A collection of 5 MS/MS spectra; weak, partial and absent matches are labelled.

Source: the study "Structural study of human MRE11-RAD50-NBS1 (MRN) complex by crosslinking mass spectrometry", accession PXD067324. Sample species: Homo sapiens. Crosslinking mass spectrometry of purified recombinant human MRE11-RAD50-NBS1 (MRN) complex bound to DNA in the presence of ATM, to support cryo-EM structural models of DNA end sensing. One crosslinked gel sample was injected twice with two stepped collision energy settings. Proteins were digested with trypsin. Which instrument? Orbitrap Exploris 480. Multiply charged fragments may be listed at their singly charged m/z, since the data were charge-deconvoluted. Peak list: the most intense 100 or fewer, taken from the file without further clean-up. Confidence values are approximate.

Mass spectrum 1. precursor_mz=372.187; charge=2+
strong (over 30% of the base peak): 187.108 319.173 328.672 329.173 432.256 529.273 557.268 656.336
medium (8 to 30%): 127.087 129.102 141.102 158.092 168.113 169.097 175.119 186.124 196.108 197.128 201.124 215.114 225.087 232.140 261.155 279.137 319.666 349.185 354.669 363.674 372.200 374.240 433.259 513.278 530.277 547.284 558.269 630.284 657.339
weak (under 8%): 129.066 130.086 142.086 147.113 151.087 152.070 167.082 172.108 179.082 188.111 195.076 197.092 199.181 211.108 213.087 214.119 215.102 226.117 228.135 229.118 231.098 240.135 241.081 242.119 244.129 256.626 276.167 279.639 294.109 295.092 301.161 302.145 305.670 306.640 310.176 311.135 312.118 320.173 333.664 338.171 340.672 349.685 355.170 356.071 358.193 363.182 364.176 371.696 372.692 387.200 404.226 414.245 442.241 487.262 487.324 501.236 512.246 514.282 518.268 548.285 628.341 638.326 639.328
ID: N[-17.0265]VDLSGR (confidence 75%)
Interpreted peaks: y1-NH3 at 158.09, a2 at 169.10, y1 at 175.12, b2-H2O at 179.08, b2 at 197.09, y2-NH3 at 215.11, y2 at 232.14, b3-H2O at 294.11, b3-NH3 at 295.09, y3-H2O at 301.16, y3-NH3 at 302.15, b3 at 312.12, y3 at 319.17, y3+i at 320.17, precursor-H2O²⁺ at 363.18, precursor-NH3²⁺ at 363.67, precursor-NH3²⁺+i at 364.18, y4-H2O at 414.25, y4 at 432.26, y4+i at 433.26, y5-H2O at 529.27, y5-H2O+i at 530.28, y5 at 547.28, y5+i at 548.29, y6-H2O at 628.34

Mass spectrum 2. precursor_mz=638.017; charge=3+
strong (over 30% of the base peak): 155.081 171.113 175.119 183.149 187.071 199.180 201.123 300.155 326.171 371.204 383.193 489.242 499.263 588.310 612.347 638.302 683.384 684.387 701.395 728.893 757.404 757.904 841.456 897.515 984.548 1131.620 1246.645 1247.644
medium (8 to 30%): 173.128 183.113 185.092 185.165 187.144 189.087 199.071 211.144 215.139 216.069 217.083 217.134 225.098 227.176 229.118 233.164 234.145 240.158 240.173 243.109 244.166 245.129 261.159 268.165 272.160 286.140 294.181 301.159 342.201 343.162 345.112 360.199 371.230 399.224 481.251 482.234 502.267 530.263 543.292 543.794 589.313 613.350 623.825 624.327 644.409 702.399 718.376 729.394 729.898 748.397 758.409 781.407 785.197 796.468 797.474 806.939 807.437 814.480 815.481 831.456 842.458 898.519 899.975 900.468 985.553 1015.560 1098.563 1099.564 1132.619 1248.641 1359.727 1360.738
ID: LGEVGPIDFSTIAIQHSK (confidence 90%)
PTMs: none | Explained intensity: 63% | Residues the ladder does not order: S17-K18
Interpreted peaks: int(GP) at 155.08, b2 at 171.11, int(PI-CO) at 183.15, int(GE) at 187.07, int(TI-CO) at 187.14, int(ST) at 189.09, int(EV-CO) at 201.12, int(PI) at 211.14, int(TI) at 215.14, int(HS) at 225.10, int(EV) at 229.12, y2 at 234.15, int(GPI) at 268.17, a3 at 272.16, int(GEV) at 286.14, b3 at 300.16, b3+i at 301.16, int(PID) at 326.17, int(GEVG) at 343.16, y3 at 371.20, a4 at 371.23, int(EVGP) at 383.19, b4 at 399.22, y4-H2O at 481.25, y4-NH3 at 482.23, y4 at 499.26, y5 at 612.35, y5+i at 613.35, y11²⁺ at 623.83, y11²⁺+i at 624.33, y6 at 683.38, y6+i at 684.39, y13²⁺ at 728.89, y13²⁺+i at 729.39, y13²⁺+2i at 729.90, y14-H2O²⁺ at 748.40, y14²⁺ at 757.40, y14²⁺+i at 757.90, y14²⁺+2i at 758.41, b8 at 781.41, y7 at 796.47, y7+i at 797.47, y15²⁺ at 806.94, y15²⁺+i at 807.44, y8 at 897.52, y8+i at 898.52, y17²⁺ at 899.98, y9 at 984.55, y9+i at 985.55, y10 at 1131.62, y10+i at 1132.62, y11 at 1246.65, y11+i at 1247.64, y11+2i at 1248.64, y12 at 1359.73, y12+i at 1360.74

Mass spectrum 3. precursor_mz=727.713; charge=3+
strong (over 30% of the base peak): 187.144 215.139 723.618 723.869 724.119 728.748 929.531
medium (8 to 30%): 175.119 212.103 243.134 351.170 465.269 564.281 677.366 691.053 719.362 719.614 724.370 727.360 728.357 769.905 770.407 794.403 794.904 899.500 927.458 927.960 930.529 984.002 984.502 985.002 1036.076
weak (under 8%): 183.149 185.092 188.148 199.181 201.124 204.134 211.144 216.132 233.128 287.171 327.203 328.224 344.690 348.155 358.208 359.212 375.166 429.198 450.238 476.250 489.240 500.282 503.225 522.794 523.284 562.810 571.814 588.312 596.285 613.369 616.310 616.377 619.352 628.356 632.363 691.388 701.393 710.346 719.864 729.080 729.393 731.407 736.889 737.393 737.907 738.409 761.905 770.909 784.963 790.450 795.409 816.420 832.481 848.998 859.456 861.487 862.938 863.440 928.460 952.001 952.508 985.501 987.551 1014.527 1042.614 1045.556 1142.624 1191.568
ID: TLLEADPYSKW[+15.9949]AILNVM[+15.9949]GK (confidence 90%)
PTMs: oxidation on W11 and oxidation on M17 | Explained intensity: 35% | Residues the ladder does not order: T1-L2, A5-D6, P7-W11, G18-K19
Interpreted peaks: a2 at 187.14, a2+i at 188.15, y2 at 204.13, b2 at 215.14, y3-CH4SO at 287.17, int(LNV) at 327.20, b3 at 328.22, int(PYS) at 348.16, y3 at 351.17, int(LEAD) at 429.20, y4 at 450.24, int(PYSK) at 476.25, y5-CH4SO at 500.28, y5 at 564.28, y6-CH4SO at 613.37, y6 at 677.37, y13-CH4SO²⁺ at 737.91, y13-CH4SO²⁺+i at 738.41, y13²⁺ at 769.91, y13²⁺+i at 770.41, y13²⁺+2i at 770.91, y7 at 790.45, y8 at 861.49, y15²⁺ at 862.94, y15²⁺+i at 863.44, y16²⁺ at 927.46, y16²⁺+i at 927.96, y16²⁺+2i at 928.46, y17-CH4SO²⁺ at 952.00, y17-CH4SO²⁺+i at 952.51, y17²⁺ at 984.00, y17²⁺+i at 984.50, y17²⁺+2i at 985.00, y17²⁺+3i at 985.50

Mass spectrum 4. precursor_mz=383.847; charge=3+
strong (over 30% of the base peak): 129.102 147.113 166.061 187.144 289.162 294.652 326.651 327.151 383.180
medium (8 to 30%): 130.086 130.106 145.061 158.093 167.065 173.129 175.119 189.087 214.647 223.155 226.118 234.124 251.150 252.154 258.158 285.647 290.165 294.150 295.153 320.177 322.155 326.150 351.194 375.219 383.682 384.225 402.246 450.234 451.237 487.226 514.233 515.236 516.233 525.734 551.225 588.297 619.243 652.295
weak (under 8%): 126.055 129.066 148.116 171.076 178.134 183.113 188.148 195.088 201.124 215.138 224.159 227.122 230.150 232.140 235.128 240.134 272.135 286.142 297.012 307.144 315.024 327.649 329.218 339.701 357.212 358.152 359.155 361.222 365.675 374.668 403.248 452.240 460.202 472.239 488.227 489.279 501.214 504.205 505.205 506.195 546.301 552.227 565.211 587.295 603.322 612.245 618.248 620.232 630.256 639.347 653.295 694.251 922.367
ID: VKEVEE[-18.0106]M[+15.9949]C[+57.0215]K (confidence 20%); VKEVE[-18.0106]EM[+15.9949]C[+57.0215]K (confidence 20%)
Interpreted peaks (best match): y1-H2O at 129.10, y1-NH3 at 130.09, y1-H2O+i at 130.11, y1 at 147.11, y1+i at 148.12, y2 at 307.14, a3 at 329.22, b3 at 357.21, y4-CH4SO at 501.21, y8²⁺ at 525.73, y4 at 565.21, y5-CH4SO at 630.26, y5 at 694.25, y7 at 922.37

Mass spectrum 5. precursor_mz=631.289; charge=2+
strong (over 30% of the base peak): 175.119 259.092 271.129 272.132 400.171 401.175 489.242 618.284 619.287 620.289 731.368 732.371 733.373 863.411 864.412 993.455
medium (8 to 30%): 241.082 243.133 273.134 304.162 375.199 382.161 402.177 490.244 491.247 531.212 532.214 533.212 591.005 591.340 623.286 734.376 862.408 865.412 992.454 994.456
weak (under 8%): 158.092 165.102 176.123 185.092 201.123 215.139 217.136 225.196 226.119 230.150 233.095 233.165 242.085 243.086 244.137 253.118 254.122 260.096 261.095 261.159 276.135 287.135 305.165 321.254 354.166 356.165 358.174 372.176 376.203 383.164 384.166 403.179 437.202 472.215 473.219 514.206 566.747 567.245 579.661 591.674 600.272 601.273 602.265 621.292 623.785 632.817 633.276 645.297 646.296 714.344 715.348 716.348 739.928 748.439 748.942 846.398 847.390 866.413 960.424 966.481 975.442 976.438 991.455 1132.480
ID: [+27.9949]-IEEMLENAER (confidence 90%)
PTMs: formylation on the N-terminus | Explained intensity: 52% | Residues the ladder does not order: I1-E2
Interpreted peaks: y1-NH3 at 158.09, y1 at 175.12, y1+i at 176.12, int(EE-H2O) at 241.08, int(EE-H2O)+i at 242.09, int(EE-H2O)+2i at 243.09, a2 at 243.13, a2+i at 244.14, b2-H2O at 253.12, b2-H2O+i at 254.12, int(EE) at 259.09, int(EE)+i at 260.10, b2 at 271.13, b2+i at 272.13, b2+2i at 273.13, y2-NH3 at 287.14, y2 at 304.16, y2+i at 305.17, y3-NH3 at 358.17, a3 at 372.18, y3 at 375.20, y3+i at 376.20, b3-H2O at 382.16, b3 at 400.17, b3+i at 401.18, b3+2i at 402.18, b3+3i at 403.18, y4-NH3 at 472.22, y4 at 489.24, b4 at 531.21, y5-H2O at 600.27, y5 at 618.28, y6-NH3 at 714.34, y6 at 731.37, y7 at 862.41, y8 at 991.46